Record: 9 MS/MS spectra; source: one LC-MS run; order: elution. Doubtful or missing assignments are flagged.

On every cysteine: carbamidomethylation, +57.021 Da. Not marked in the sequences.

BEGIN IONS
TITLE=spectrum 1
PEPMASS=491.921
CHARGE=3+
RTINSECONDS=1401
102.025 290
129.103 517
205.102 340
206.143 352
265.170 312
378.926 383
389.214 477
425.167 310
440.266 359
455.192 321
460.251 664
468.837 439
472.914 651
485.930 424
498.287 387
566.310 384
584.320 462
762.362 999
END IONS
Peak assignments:
ion	m/z
y8	762.36
y5	460.25
y1-H2O	129.10
y4	389.21
b6	584.32
b6-H2O	566.31
b4	440.27
Shortlist:
1. RPSVGSQSSQAGQGK [strong, 90%]
Bonds covered: 5 of 14 | Precursor neutral mass: 1472.741 Da | Stretches of unproven order: R1-V4, G5-S6, S8-Q10, G12-K15

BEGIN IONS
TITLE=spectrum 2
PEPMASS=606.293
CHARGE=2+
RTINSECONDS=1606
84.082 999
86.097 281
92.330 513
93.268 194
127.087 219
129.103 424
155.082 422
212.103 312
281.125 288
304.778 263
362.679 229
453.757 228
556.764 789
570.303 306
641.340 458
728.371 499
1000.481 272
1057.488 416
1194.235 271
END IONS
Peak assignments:
ion	m/z
y8	728.37
y7	641.34
b2	155.08
b3	212.10
y6	570.30
b4-H2O	281.13
y11	1000.48
a2	127.09
Shortlist:
1. GPGSGQSAGSGPPR [strong, 90%]
Bonds covered: 5 of 13 | Precursor neutral mass: 1210.571 Da | Stretches of unproven order: G1-P2, S4-Q6, G9-R14

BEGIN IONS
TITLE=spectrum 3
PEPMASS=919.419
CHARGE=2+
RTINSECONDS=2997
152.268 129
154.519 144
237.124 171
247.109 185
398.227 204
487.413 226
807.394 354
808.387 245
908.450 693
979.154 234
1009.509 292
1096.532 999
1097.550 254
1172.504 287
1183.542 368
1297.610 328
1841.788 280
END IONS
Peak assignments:
ion	m/z
y11	1096.53
y9	908.45
y12	1183.54
y8	807.39
y13	1297.61
y10	1009.51
b11-NH3	1172.50
b2-H2O	247.11
a2	237.12
Shortlist:
1. YTEFNSSTTGTGTSQTR [strong, 90%]
Bonds covered: 6 of 16 | Precursor neutral mass: 1836.823 Da | Stretches of unproven order: Y1-F4, G10-R17

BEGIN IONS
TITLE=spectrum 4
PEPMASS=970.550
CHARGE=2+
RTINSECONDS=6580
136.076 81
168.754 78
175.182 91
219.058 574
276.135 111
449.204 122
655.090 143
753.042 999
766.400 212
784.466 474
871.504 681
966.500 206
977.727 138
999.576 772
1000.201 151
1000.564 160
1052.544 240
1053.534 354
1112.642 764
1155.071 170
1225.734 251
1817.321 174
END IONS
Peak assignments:
ion	m/z
y10	999.58
y11	1112.64
y9	871.50
y8	784.47
y12	1225.73
b10-NH3	1052.54
Shortlist:
1. ELTGSNLLLQSPGVLTAAR [strong, 90%]
Bonds covered: 5 of 18 | Precursor neutral mass: 1939.085 Da | Stretches of unproven order: E1-L7, P12-R19

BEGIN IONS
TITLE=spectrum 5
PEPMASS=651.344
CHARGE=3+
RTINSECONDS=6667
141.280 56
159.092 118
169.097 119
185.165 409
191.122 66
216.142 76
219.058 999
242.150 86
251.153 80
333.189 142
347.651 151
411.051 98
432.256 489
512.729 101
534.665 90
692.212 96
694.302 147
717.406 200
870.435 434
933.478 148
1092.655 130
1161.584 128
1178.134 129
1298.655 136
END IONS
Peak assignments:
ion	m/z
y4	432.26
y15(2+)	870.44
a2	185.17
y6	717.41
y8	933.48
internal PAICHD	694.30
y3	333.19
y11	1298.66
y10	1161.58
internal PA	169.10
imm. W	159.09
Shortlist:
1. VLPAICHDITDWVVGTR [strong, 90%]
Bonds covered: 7 of 16 | Precursor neutral mass: 1951.010 Da | Stretches of unproven order: V1-L2, P3-C6, D8-I9, T10-D11, W12-V13, G15-R17

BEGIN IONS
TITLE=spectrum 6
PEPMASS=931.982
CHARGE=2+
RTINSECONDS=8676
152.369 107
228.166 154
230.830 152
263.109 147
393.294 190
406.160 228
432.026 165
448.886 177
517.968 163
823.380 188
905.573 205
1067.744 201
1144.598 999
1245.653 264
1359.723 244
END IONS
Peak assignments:
ion	m/z
y10	1144.60
y11	1245.65
b3	406.16
Shortlist:
1. EEFVLTPIEVAIEDMK [weak, 60%]
2. other [weak, 40%]
Precursor neutral mass: 1861.949 Da

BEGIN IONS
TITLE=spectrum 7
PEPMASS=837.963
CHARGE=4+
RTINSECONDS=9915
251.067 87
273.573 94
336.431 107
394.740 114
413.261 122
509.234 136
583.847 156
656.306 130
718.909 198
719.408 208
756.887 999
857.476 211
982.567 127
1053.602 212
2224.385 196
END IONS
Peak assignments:
ion	m/z
y15(2+)	756.89
b11	1053.60
y9	857.48
internal PPGQE	509.23
internal PPGQEF	656.31
b10	982.57
Shortlist:
1. LGLAEQSVLAALAQAVSLTPPGQEFPTAVVDAGK [weak, 60%]
2. other [weak, 40%]
Precursor neutral mass: 3347.823 Da

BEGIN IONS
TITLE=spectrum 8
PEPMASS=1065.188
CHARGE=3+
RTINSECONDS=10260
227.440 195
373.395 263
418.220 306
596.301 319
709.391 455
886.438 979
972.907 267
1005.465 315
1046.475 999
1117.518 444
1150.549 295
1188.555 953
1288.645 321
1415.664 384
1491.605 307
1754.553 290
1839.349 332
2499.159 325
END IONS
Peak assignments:
ion	m/z
y8	1046.48
y7	886.44
y10	1188.56
b7	709.39
y9	1117.52
y12	1415.66
b6	596.30
y3	418.22
Shortlist:
1. (pyro)-QLISGNLDAPEGGLDAIMQVAACPEEIGWR [strong, 90%]
Bonds covered: 8 of 29 | Precursor neutral mass: 3192.542 Da | Stretches of unproven order: Q1-N6, D8-M18, Q19-V20, P24-I27, G28-R30

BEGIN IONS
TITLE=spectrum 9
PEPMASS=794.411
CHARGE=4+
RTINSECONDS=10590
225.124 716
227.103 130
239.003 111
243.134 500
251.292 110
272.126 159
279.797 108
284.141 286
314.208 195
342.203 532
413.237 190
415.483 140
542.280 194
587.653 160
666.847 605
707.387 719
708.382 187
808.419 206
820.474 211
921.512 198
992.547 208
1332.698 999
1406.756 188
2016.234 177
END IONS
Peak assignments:
ion	m/z
y11	1332.70
y5	707.39
b2-H2O	225.12
y11(2+)	666.85
b3	342.20
b2	243.13
internal PW	284.14
y6	820.47
y8	992.55
y13(2+)	808.42
y7	921.51
a3	314.21
b5	542.28
b4	413.24
internal AEA	272.13
internal EP	227.10
Shortlist:
1. (ac)-SLVAEAFVSQIAATEPWPENATLYQQLR [strong, 90%]
Bonds covered: 10 of 27 | Precursor neutral mass: 3173.615 Da | Stretches of unproven order: S1-L2, A6-E15, P16-W17, P18-N20, Y24-R28

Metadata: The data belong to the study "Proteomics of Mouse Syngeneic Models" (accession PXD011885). Material from Mus musculus was analysed. The sample: strain: EL4; tumor type: T cell lymphoma; extract: membrane-enriched fraction. Proteolytic enzyme: trypsin. Fragmentation by HCD; spectra measured on Q Exactive.